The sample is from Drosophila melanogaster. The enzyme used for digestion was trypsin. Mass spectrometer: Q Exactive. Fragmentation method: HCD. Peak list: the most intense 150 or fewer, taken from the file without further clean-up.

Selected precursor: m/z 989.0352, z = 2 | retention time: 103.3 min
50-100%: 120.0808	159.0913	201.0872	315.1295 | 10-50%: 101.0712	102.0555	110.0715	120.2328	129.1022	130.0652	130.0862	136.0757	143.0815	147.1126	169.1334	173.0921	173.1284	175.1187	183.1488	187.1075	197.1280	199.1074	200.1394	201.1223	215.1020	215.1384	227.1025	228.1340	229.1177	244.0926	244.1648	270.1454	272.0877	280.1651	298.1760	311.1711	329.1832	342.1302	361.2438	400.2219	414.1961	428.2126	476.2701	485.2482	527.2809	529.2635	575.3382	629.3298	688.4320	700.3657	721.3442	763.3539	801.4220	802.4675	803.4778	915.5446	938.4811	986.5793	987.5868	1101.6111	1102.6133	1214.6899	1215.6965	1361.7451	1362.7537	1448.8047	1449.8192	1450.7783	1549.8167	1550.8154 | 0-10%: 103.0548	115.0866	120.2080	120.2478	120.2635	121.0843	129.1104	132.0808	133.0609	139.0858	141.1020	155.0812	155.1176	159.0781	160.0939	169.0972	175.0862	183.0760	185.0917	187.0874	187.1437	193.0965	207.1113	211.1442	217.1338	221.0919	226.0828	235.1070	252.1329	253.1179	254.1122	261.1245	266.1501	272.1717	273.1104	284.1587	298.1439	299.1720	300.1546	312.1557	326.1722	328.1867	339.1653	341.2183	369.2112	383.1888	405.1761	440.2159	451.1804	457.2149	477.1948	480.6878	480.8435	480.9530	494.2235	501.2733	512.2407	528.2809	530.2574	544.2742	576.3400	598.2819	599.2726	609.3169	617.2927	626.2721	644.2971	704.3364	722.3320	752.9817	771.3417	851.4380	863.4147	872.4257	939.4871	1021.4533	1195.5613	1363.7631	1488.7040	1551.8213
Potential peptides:
1. AENLTSFIDALNIVDTIK | 99%
Precursor error: +4.7 ppm
Bond coverage: 15 of 17
Protein match: HDC10856 (HDC10856, Q4PLW3)
Location: 23-40
Organism: Drosophila melanogaster
Stretches of unproven order: A1-E2, T16-I17
Peaks accounted for: y1 (147.1126) | y3 (361.2438) | y4 (476.2701) | y5 (575.3382) | y6 (688.4320) | y7 (802.4675) | y8 (915.5446) | y9 (986.5793) | y10 (1101.6111) | y11 (1214.6899) | y12 (1361.7451) | y13 (1448.8047) | y14 (1549.8167) | b2 (201.0872) | b3 (315.1295) | b4 (428.2126) | b5 (529.2635) | b7 (763.3539) | y1-H2O (129.1022) | y1-NH3 (130.0862) | b2-H2O (183.0760) | b5-NH3 (512.2407) | b6-H2O (598.2819) | b6-NH3 (599.2726) | a2 (173.0921) | internal ALN (299.1720) | internal IDA (300.1546) | internal NLT-H2O (311.1711) | internal IVD (328.1867) | internal NLT (329.1832) | internal LNI (341.2183) | internal DALN (414.1961) | immonium E (102.0555) | immonium F (120.0808) | y5 13C (576.3400) | y7 13C (803.4778) | y9 13C (987.5868) | y10 13C (1102.6133) | y11 13C (1215.6965) | y12 13C (1362.7537) | y12 13C2 (1363.7631) | y13 13C (1449.8192) | y14 13C (1550.8154) | y14 13C2 (1551.8213)